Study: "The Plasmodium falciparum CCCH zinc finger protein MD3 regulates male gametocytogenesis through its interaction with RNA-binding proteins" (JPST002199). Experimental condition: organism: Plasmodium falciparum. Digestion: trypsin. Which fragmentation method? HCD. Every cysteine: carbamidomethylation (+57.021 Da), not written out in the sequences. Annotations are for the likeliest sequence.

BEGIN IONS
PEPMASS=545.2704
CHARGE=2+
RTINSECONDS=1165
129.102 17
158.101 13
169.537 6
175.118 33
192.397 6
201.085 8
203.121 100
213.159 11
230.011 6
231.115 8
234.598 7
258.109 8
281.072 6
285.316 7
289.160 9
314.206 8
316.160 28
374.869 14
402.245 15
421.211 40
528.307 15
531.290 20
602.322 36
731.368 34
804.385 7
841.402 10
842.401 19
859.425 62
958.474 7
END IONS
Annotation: y1 at 175.118; y2 at 289.160; y3 at 402.245; y4 at 531.290; y5 at 602.322; y6 at 731.368; y7 at 859.425; b2 at 231.115; y7-NH3 at 842.401; y7-H2O++ at 421.211; a2 at 203.121; int(EA) at 201.085; int(QE) at 258.109
Top candidate: MVQEAELNR [confident, 99%]
PTMs: none
Chemical formula: C44H76N14O16S
Error: -2.0 ppm
Matched intensity: 70%
Cleavages seen: 7 of 8
Stretches of unproven order: M1-V2